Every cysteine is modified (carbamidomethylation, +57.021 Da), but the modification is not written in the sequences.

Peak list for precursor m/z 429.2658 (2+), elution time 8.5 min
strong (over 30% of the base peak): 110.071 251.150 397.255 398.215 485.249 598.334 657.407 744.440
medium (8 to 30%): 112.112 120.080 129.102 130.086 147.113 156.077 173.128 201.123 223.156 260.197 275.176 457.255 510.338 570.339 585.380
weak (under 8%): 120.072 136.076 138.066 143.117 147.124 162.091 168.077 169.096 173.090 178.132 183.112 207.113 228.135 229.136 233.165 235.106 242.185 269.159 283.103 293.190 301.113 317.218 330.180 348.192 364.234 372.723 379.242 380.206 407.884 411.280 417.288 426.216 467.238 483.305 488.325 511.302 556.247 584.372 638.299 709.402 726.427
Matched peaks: 147.113 (y1 +K); 260.197 (y2 +L); 397.255 (y3 +H); 510.338 (y4 +L); 657.407 (y5 +F); 744.440 (y6 +S); 372.723 (y6++); 201.123 (b2 +IS); 348.192 (b3 +F); 598.334 (b5 +LH); 129.102 (y1-H2O); 130.086 (y1-NH3); 242.185 (y2-H2O); 379.242 (y3-H2O); 726.427 (y6-H2O); 183.112 (b2-H2O); 330.180 (b3-H2O); 173.128 (a2); 570.339 (a5); 207.113 (int. SF-CO); 223.156 (int. LH-CO); 235.106 (int. SF); 251.150 (int. LH); 364.234 (int. LHL); 398.215 (int. FLH); 485.249 (int. SFLH); 511.302 (int. FLHL); 110.071 (Imm-H); 120.080 (Imm-F)
Likeliest peptide: ISFLHLK
Estimated confidence: fairly confident
Alternatives: LSFLHLK (doubtful)
Mods: none; Formula: C42H68N10O9; Explained intensity: 79%; Backbone bonds with an ion: 6 of 6

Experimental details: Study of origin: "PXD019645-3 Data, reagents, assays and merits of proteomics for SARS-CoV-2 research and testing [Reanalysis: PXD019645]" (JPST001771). The study provides deep proteomes of cell line models used in SARS-CoV-2 research (Calu-3, Caco-2, ACE2-transfected A549, Vero E6) and follows proteome changes upon SARS-CoV-2 infection of Vero E6 cells. It also builds spectral libraries for DIA and PRM assays of viral proteins. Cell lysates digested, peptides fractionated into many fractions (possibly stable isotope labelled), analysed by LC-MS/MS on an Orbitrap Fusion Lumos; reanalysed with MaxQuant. Recorded for this sample: material: cells. Peptides were produced with trypsin as the protease. Acquisition instrument: Orbitrap Fusion Lumos.